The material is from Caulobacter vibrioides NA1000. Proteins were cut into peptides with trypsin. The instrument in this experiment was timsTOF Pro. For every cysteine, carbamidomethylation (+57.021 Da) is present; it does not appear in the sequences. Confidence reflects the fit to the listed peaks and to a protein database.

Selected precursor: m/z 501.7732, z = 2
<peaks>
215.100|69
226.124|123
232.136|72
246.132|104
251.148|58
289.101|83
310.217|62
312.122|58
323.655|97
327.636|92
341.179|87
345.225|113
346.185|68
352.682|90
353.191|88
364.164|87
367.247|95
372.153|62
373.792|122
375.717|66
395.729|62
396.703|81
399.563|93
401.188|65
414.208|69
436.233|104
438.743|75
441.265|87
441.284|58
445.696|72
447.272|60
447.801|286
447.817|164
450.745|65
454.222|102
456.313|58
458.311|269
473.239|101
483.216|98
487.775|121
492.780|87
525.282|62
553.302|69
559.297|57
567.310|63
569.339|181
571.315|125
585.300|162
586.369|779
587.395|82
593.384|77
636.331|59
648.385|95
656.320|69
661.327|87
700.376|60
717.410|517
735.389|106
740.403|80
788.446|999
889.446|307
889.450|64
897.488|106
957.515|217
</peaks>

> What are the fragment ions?
345.225 y3, 458.311 y4, 586.369 y5, 717.410 y6, 788.446 y7, 215.100 b2, 441.284 y4-NH3, 569.339 y5-NH3, 700.376 y6-NH3

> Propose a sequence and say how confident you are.
DVAMQLLGR 0.99

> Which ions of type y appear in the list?
y3, y4, y5, y6 and y7.

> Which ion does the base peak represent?
m/z 788.446, ion y7, the last 7 residues (AMQLLGR), charge 1+.